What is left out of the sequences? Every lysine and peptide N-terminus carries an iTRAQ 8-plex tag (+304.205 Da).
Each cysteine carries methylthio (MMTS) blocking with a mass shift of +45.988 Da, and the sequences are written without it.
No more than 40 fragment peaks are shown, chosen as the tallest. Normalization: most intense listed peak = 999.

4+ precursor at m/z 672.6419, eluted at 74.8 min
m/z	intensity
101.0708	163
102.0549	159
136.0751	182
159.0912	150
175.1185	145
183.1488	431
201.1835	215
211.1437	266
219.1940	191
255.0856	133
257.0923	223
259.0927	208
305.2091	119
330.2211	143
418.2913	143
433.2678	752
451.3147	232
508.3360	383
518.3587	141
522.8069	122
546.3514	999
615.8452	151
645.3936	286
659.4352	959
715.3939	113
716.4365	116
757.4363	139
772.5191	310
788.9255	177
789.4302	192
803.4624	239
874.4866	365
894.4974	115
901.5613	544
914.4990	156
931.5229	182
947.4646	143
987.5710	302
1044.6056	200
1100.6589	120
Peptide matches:
  QILIEPIFAQWIQSAHGK | 99%
Modifications: only the fixed ones
Calculated monoisotopic mass: 2686.5420 Da
Mass error: -1.3 ppm
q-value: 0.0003
Measured neutral mass: 2686.538 Da
Residues the ladder does not order: P6-I7, A9-Q10
Ion assignments: b2 = 546.35, b3 = 659.44, b1 = 433.27, b5 = 901.56, int. PI-CO = 183.15, y2 = 508.34, b4 = 772.52, y3 = 645.39, int. PI = 211.14, y5 = 803.46, y1 = 451.31, y7 = 1044.61, y11^2 isotope = 789.43, y6 = 931.52, y11^2 = 788.93, immonium Q = 101.07, immonium E = 102.05, y6-NH3 = 914.50, y8^2 = 615.85, immonium W = 159.09, a2 = 518.36, y7^2 = 522.81, whole tag = 305.21, y4 = 716.44, y10^2 = 715.39

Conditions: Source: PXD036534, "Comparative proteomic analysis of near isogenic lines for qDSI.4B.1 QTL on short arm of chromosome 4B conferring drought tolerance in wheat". The sample material stems from Triticum aestivum. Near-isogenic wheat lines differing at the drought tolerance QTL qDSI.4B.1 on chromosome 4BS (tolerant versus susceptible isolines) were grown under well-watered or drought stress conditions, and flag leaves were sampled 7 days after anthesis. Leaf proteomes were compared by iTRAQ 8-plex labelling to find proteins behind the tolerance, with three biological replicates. Conditions of this sample: strain: near-isogenic line pair qDSI.4B.1-8; material: flag leaf; time: 7 days after anthesis; fraction: 8. Digestion of the proteins employed trypsin. Mass spectrometer: Q Exactive HF.